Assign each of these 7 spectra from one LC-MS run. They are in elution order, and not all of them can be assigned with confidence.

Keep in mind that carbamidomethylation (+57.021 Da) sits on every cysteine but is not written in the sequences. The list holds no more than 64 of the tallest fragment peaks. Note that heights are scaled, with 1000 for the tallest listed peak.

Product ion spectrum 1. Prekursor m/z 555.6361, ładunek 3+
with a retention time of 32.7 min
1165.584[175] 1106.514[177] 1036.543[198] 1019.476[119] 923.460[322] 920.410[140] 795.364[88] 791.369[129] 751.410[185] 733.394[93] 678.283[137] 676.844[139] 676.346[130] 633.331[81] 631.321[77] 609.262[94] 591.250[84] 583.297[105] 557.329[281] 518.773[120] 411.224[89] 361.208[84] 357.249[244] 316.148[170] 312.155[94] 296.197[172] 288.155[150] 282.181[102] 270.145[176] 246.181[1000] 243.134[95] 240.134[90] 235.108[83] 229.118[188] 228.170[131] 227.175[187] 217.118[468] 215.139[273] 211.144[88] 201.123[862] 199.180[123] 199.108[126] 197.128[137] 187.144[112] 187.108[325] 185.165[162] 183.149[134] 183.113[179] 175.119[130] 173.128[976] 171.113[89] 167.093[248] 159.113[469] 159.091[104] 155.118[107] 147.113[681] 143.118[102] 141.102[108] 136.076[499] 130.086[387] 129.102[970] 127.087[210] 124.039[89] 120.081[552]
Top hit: unassigned

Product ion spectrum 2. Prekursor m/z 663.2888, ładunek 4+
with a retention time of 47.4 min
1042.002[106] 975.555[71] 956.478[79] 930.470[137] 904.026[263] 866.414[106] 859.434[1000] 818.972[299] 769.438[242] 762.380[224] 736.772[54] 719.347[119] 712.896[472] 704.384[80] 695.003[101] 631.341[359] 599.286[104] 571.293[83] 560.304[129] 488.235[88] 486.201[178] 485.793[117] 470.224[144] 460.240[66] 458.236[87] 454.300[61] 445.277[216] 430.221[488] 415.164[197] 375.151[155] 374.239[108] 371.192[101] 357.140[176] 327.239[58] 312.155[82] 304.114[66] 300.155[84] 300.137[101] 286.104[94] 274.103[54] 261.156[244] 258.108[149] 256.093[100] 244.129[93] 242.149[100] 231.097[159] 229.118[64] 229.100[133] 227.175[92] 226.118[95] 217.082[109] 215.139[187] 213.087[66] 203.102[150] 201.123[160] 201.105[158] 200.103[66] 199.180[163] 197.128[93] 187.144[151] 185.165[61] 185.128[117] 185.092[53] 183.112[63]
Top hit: unknown

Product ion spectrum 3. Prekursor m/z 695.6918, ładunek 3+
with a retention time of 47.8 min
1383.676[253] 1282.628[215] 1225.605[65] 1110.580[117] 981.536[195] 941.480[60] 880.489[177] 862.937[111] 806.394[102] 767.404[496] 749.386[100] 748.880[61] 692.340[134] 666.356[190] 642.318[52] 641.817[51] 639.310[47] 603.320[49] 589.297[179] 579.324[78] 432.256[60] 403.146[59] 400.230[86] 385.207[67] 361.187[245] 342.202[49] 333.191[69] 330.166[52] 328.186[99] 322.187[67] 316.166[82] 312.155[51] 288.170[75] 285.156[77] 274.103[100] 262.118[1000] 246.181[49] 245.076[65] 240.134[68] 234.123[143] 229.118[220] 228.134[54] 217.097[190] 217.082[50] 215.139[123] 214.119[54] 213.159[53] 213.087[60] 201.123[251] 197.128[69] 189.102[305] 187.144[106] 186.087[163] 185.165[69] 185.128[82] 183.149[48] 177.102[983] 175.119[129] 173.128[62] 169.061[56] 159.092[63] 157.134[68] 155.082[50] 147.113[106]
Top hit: NVFIIDDSLFNRTSCRK [90%]
Calculated monoisotopic mass: 2084.0473 Da
Mass error: +3.0 ppm
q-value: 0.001
Source protein: Transposase (DW927_19870, A0A3R6GM07)
Peak identities:
1383.676[253](y11) 1282.628[215](n/a) 1225.605[65](n/a) 1110.580[117](n/a) 981.536[195](n/a) 941.480[60](n/a) 880.489[177](n/a) 862.937[111](y14²⁺) 806.394[102](y13²⁺) 767.404[496](n/a) 749.386[100](n/a) 748.880[61](n/a) 692.340[134](y11²⁺) 666.356[190](n/a) 642.318[52](n/a) 641.817[51](n/a) 639.310[47](n/a) 603.320[49](n/a) 589.297[179](n/a) 579.324[78](n/a) 432.256[60](n/a) 403.146[59](n/a) 400.230[86](n/a) 385.207[67](n/a) 361.187[245](b3) 342.202[49](n/a) 333.191[69](a3) 330.166[52](n/a) 328.186[99](n/a) 322.187[67](n/a) 316.166[82](n/a) 312.155[51](n/a) 288.170[75](n/a) 285.156[77](n/a) 274.103[100](n/a) 262.118[1000](n/a) 246.181[49](n/a) 245.076[65](n/a) 240.134[68](n/a) 234.123[143](n/a) 229.118[220](n/a) 228.134[54](n/a) 217.097[190](n/a) 217.082[50](n/a) 215.139[123](n/a) 214.119[54](b2) 213.159[53](n/a) 213.087[60](n/a) 201.123[251](n/a) 197.128[69](n/a) 189.102[305](n/a) 187.144[106](n/a) 186.087[163](n/a) 185.165[69](n/a) 185.128[82](n/a) 183.149[48](n/a) 177.102[983](n/a) 175.119[129](n/a) 173.128[62](n/a) 169.061[56](n/a) 159.092[63](n/a) 157.134[68](n/a) 155.082[50](n/a) 147.113[106](y1)

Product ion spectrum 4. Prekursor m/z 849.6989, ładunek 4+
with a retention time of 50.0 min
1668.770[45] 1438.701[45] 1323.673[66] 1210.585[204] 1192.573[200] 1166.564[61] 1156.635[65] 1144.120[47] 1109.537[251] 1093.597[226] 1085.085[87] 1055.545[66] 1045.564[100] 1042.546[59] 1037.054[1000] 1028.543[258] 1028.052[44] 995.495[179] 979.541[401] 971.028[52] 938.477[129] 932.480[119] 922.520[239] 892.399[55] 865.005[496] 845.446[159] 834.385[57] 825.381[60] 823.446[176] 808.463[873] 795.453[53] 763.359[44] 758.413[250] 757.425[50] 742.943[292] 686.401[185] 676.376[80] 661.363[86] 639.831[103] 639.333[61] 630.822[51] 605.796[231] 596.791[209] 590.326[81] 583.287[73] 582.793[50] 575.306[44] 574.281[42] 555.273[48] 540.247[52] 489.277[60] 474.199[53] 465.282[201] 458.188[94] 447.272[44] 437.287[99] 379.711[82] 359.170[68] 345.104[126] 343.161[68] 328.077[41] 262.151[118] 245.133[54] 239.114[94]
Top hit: no confident match

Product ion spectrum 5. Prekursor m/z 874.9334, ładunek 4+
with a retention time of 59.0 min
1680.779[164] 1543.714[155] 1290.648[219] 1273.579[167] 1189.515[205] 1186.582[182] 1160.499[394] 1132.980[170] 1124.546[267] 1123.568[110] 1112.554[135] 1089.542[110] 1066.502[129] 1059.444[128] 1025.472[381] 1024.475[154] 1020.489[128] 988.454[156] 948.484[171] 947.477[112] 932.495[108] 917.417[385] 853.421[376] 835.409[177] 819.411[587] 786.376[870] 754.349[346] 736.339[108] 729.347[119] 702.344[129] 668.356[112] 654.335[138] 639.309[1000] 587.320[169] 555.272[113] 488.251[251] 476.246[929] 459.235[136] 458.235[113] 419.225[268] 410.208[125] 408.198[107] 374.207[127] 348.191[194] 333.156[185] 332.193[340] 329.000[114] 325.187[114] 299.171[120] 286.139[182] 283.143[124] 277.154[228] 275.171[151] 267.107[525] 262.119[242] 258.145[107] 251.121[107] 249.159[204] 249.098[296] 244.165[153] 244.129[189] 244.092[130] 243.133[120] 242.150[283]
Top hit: unassigned

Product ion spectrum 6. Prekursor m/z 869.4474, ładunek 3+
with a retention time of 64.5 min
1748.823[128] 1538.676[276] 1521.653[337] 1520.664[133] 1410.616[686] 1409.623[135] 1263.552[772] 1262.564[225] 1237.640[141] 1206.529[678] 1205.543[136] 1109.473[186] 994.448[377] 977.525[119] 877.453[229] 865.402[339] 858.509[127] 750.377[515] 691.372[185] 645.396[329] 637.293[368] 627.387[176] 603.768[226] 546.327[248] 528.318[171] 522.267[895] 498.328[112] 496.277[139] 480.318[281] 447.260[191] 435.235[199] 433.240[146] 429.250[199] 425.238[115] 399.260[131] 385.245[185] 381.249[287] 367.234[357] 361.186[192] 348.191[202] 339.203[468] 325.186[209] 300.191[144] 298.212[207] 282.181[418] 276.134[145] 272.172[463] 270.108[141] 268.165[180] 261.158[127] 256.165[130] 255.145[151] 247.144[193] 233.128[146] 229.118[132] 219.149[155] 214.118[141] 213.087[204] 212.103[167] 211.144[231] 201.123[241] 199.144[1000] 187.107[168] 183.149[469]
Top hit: unidentified
Seems to contain ions of: VVVSIFVNPIQFGPNEDLDSYPR, charge 3, m/z 869.12; its peaks: b2 199.144, y2 272.172, b3 298.212, b4 385.245, y3 435.235, b5 498.328, y4 522.267, y5 637.293, b6 645.396, y6 750.377, b8 858.509, y7 865.402, y8 994.448, y10 1205.543, y11 1262.564

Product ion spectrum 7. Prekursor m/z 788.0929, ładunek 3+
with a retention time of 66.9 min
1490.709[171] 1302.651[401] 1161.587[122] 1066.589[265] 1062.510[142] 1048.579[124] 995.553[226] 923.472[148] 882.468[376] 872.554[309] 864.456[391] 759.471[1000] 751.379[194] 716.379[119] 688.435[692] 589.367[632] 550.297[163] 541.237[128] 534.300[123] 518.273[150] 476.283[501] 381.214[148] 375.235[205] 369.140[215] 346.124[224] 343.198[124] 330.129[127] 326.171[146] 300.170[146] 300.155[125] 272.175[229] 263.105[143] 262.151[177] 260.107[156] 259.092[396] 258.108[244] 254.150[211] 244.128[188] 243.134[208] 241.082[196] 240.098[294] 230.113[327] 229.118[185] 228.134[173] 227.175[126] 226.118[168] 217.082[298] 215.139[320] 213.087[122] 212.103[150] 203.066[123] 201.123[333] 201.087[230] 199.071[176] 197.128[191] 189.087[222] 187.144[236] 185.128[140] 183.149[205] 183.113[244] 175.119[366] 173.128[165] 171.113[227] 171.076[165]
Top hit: SDFNNLKLEVAEEIAVLTISR as its M+1 isotope [90%]
Calculated monoisotopic mass: 2360.2587 Da
Peak identities:
1490.709[171](n/a) 1302.651[401](n/a) 1161.587[122](n/a) 1066.589[265](n/a) 1062.510[142](n/a) 1048.579[124](n/a) 995.553[226](n/a) 923.472[148](n/a) 882.468[376](n/a) 872.554[309](y8) 864.456[391](n/a) 759.471[1000](y7) 751.379[194](n/a) 716.379[119](n/a) 688.435[692](y6) 589.367[632](y5) 550.297[163](n/a) 541.237[128](n/a) 534.300[123](n/a) 518.273[150](n/a) 476.283[501](y4) 381.214[148](n/a) 375.235[205](y3) 369.140[215](n/a) 346.124[224](n/a) 343.198[124](n/a) 330.129[127](internal AEE) 326.171[146](n/a) 300.170[146](n/a) 300.155[125](internal EVA) 272.175[229](n/a) 263.105[143](n/a) 262.151[177](y2) 260.107[156](n/a) 259.092[396](n/a) 258.108[244](n/a) 254.150[211](n/a) 244.128[188](n/a) 243.134[208](n/a) 241.082[196](n/a) 240.098[294](n/a) 230.113[327](n/a) 229.118[185](n/a) 228.134[173](n/a) 227.175[126](n/a) 226.118[168](n/a) 217.082[298](n/a) 215.139[320](n/a) 213.087[122](n/a) 212.103[150](n/a) 203.066[123](b2) 201.123[333](n/a) 201.087[230](n/a) 199.071[176](n/a) 197.128[191](n/a) 189.087[222](n/a) 187.144[236](n/a) 185.128[140](n/a) 183.149[205](n/a) 183.113[244](n/a) 175.119[366](y1) 173.128[165](n/a) 171.113[227](n/a) 171.076[165](n/a)

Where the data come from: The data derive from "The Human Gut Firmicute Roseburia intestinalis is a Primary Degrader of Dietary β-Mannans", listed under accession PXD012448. Taxonomy: Roseburia intestinalis L1-82. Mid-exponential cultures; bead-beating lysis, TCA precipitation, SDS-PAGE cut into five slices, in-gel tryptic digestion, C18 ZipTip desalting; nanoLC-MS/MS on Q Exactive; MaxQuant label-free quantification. The sample: strain: L1-82; genome: PRJNA30005; medium: YCFA with 0.5% glucose; time: mid-exponential phase. For digestion, trypsin was used. Spectra were recorded on Q Exactive using HCD fragmentation.